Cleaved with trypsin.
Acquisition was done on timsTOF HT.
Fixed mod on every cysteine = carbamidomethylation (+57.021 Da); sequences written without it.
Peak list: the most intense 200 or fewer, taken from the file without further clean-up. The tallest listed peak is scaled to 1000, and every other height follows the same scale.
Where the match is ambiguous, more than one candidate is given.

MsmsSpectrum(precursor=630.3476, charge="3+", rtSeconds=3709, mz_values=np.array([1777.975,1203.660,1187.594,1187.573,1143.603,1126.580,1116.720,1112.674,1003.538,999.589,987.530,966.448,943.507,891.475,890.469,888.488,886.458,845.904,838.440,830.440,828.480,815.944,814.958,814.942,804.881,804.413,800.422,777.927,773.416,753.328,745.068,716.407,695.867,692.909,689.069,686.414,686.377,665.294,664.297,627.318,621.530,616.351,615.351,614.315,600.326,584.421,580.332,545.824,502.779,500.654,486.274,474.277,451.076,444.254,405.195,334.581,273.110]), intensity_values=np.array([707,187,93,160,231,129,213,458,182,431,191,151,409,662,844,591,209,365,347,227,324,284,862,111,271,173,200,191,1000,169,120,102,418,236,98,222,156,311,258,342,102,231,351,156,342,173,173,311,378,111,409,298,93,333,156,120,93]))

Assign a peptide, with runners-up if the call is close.
* IFDESGKLILSAPLGSNK (99%)

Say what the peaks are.
y6 at 615.351; y6 isotope at 616.351; y7 at 686.377; y14²⁺ at 692.909; y8 at 773.416; b16²⁺ at 814.942; y17²⁺ at 888.488; b8 at 890.469; b8 isotope at 891.475; y10 at 999.589; b9 at 1003.538; y11 at 1112.674; b11 at 1203.660

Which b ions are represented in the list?
b8, b9, b11 and b16.

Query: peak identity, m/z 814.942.
m/z 814.942, ion b16²⁺, the first 16 residues (IFDESGKLILSAPLGS), charge 2+.

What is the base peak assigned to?
m/z: 773.416 | Ion: y8 | Description: the last 8 residues (SAPLGSNK), charge 1+